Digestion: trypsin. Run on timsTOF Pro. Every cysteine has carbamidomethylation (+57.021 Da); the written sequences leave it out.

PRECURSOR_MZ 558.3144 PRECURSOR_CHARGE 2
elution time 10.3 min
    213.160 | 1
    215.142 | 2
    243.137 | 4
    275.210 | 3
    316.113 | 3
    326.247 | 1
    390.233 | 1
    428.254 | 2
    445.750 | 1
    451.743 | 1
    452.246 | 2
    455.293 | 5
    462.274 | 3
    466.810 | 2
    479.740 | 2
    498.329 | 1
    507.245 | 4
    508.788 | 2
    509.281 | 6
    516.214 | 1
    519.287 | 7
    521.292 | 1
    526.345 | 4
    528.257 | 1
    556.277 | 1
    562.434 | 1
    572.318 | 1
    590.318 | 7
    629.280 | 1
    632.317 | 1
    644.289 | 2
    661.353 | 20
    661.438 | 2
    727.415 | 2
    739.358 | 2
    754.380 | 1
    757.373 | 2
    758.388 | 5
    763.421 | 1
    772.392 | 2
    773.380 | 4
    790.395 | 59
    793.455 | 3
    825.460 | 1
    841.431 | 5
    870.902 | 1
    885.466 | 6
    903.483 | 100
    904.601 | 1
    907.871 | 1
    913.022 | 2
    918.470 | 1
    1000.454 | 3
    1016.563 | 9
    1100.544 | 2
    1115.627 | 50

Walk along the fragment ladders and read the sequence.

With m/z 558.3144 and charge 2+, the precursor has a neutral mass of 1114.614 Da.

y series, reading in from the C-terminus, initial value water plus a proton (19.018):
y2 275.210: +256.192 = possibly K + K
y3 390.233: +115.023 = D
y4 519.287: +129.054 = E
y5 590.318: +71.031 = A
y6 661.353: +71.035 = A
y7 790.395: +129.042 = E
y8 903.483: +113.088 = L/I
y9 1016.563: +113.080 = L/I
Last y ion to whole peptide (MH+): 99.06 = V

The b ions, taken from the N-terminus, build up from a proton (1.007):
b2 213.160: +212.153 = a gap (could be L/I + V, in either order)
b3 326.247: +113.087 = L/I
b4 455.293: +129.046 = E
b ion 841.431: +386.138 = a gap, left open
Step from the final b ion to the whole peptide (MH+ - H2O): 256.18 = possibly K + K

Result: VLLEAAED{256.192}, incomplete where a mass is shown. Any L could be I.

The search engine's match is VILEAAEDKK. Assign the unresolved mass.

256.192 Da is KK, whose residues add up to 256.190.
Calculated mass 1114.623 Da; observed 1114.614 Da.

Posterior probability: 99%
Labelled peaks:
| m/z | ion |
|---|---|
| 213.160 | b2 |
| 215.142 | internal LE-CO |
| 243.137 | internal LE |
| 275.210 | y2 |
| 316.113 | internal AED |
| 326.247 | b3 |
| 390.233 | y3 |
| 452.246 | y8++ |
| 455.293 | b4 |
| 508.788 | y9++ |
| 519.287 | y4 |
| 572.318 | y5-H2O |
| 590.318 | y5 |
| 661.353 | y6 |
| 772.392 | y7-H2O |
| 773.380 | y7-NH3 |
| 790.395 | y7 |
| 841.431 | b8 |
| 885.466 | y8-H2O |
| 903.483 | y8 |
| 1016.563 | y9 |